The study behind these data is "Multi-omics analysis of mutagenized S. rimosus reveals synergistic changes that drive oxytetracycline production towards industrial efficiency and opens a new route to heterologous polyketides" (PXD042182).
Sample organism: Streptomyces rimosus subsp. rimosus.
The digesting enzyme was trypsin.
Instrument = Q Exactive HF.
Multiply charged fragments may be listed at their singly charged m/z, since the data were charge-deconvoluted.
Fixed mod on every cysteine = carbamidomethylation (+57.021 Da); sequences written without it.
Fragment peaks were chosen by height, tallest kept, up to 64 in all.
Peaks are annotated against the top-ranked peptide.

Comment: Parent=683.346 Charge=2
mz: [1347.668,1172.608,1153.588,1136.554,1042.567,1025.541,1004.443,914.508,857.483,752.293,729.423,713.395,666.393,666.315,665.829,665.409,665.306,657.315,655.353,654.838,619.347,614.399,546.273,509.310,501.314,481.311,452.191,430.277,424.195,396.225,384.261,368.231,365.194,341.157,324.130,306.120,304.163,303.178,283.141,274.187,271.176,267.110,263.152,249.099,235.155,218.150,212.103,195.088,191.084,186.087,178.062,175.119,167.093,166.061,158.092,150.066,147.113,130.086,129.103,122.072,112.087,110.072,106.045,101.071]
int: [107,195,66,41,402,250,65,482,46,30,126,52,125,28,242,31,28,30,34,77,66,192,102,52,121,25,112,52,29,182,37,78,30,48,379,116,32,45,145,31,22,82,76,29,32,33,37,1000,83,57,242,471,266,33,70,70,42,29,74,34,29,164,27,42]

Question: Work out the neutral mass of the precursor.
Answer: The neutral mass is 1364.677 Da, from (m/z − 1.00728) × 2.

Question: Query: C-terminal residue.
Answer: Residue: arginine (R).

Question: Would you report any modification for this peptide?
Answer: No modification to report.

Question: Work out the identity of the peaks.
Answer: 175.119 -> y1 +R, 274.187 -> y2 +V, 430.277 -> y4 +GV, 501.314 -> y5 +A, 614.399 -> y6 +I, 729.423 -> y7 +D, 857.483 -> y8 +Q, 914.508 -> y9 +G, 1042.567 -> y10 +Q, 654.838 -> y12++ +HE, 195.088 -> b2 +GH, 324.130 -> b3 +E, 452.191 -> b4 +Q, 752.293 -> b7 +GQD, 158.092 -> y1-NH3, 1025.541 -> y10-NH3, 1153.588 -> y11-H2O, 306.120 -> b3-H2O, 424.195 -> b8-H2O++, 167.093 -> a2, 186.087 -> int QG, 249.099 -> int HE-H2O, 267.110 -> int HE, 101.071 -> imm. Q, 110.072 -> imm. H, 112.087 -> imm. R-NH3

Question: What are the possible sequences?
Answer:
#1 GHEQGQDIAGVVR 99%

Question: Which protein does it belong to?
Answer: UDP-N-acetylmuramoyl-L-alanyl-D-glutamate--2,6-diaminopimelate ligase (murE, A0ABY3ZAI1), residues 533 to 545.

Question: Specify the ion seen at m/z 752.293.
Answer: The signal at m/z 752.293 is annotated b7: the first 7 residues (GHEQGQD), charge 1+.

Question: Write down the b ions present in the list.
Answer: b2, b3, b4 and b7.